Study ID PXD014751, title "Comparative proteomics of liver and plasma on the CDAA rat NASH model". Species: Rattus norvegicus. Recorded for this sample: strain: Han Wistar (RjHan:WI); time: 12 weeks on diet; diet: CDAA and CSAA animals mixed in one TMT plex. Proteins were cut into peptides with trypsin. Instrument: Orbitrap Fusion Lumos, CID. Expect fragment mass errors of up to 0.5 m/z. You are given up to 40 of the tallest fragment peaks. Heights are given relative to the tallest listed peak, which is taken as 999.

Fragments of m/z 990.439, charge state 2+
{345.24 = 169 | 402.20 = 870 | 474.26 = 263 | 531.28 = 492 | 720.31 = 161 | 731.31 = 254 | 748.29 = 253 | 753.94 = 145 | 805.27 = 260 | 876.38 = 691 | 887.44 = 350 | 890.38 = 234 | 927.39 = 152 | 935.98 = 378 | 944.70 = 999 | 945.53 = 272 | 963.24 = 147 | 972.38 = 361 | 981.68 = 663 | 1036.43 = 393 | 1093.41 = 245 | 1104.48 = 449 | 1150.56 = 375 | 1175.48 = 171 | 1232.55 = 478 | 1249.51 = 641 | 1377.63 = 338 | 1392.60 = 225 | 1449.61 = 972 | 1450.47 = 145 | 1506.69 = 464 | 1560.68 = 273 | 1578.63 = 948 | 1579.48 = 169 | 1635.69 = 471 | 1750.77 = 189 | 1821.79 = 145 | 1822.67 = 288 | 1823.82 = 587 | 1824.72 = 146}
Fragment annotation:
345.24: y3+ +LGR
474.26: y4+ +E
731.31: y6+ +QE
887.44: y8+ +GV
944.70: y9+ +G
1104.48: y10+ +C[+57.0215]
1175.48: y11+ +A
1232.55: y12+ +G
1392.60: y13+ +C[+57.0215]
1449.61: y14+ +G
1578.63: y15+ +E
402.20: b2+ +[+229.1629]-GD
531.28: b3+ +E
748.29: b5+ +GC[+57.0215]
805.27: b6+ +G
876.38: b7+ +A
1036.43: b8+ +C[+57.0215]
1093.41: b9+ +G
1150.56: b10+ +G
1249.51: b11+ +V
1377.63: b12+ +Q
1506.69: b13+ +E
1635.69: b14+ +E
927.39: y9-NH3+
1560.68: y15-H2O+
720.31: a5+
981.68: precursor-H2O++
945.53: y9+ iso1
1450.47: y14+ iso1
1579.48: y15+ iso1
Plausible peptides:
* [+229.1629]-GDEGC[+57.0215]GAC[+57.0215]GGVQEELGR (confidence 99%)
Modifications: a TMT 6/10/11-plex tag on the N-terminus, carbamidomethylation on C5 and carbamidomethylation on C8 | Elemental formula: C74[13C]4H127N24[15N]O31S2 | Calculated monoisotopic mass: 1978.8676 Da | Bond coverage: 13 of 16 | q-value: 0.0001 | Stretches of unproven order: G1-D2, L15-R17